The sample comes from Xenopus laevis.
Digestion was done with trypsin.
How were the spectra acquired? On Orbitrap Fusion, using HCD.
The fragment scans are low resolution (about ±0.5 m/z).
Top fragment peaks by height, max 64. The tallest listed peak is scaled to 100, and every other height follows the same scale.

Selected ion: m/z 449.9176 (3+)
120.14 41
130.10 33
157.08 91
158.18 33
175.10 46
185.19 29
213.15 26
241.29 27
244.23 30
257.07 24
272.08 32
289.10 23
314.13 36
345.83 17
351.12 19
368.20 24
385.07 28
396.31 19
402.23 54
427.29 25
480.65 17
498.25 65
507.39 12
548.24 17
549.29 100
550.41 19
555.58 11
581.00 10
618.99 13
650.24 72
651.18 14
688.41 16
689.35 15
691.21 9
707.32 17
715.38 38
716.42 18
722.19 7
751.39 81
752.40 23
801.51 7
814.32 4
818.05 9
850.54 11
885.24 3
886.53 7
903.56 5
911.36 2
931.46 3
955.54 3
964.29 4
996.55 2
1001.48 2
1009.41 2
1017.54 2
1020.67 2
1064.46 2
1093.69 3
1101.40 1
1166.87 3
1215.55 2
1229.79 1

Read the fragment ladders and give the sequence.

With a charge of 3+, the precursor at m/z 449.9176 amounts to 1346.731 Da as a neutral molecule.

y series read C-terminus first; origin at water plus a proton (19.018):
y1 175.10: +156.08 = R
y2 289.10: +114.00 = N
y3 402.23: +113.13 = L/I
y4 549.29: +147.06 = F
y5 650.24: +100.95 = T
y6 751.39: +101.15 = T
y7 850.54: +99.15 = V
Step from the last y ion to MH+: 497.20 = a stretch that the mass alone does not identify

b ions: N-terminus first, starting mass one proton (1.007):
b2 185.19: +184.18 = a gap that fits A + L/I, or P + S (order open)
b4 427.29: +242.10 = a gap that fits E + L/I, or K/Q + N (order open)
b5 498.25: +70.96 = A

Reading, N- to C-terminus: [184.18 Da][242.10 Da]AVTTFLNR (unresolved stretches are given as masses). L stands for leucine or isoleucine, which have the same mass.

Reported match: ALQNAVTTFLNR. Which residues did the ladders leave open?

Gap 184.18 -> AL (184.121)
Gap 242.10 -> QN (242.102)
Whole peptide: calculated 1346.731 Da, measured 1346.731.

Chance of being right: 99%
Assignments:
  120.14 imm(F)
  157.08 a(2) or y(1)-H2O
  175.10 y(1)
  185.19 b(2)
  272.08 y(2)-NH3
  289.10 y(2)
  402.23 y(3)
  427.29 b(4)
  498.25 b(5)
  549.29 y(4)
  550.41 y(4) iso1
  650.24 y(5)
  651.18 y(5) iso1
  751.39 y(6)
  752.40 y(6) iso1
  850.54 y(7)
  903.56 y(8)-H2O
  1017.54 y(9)-H2O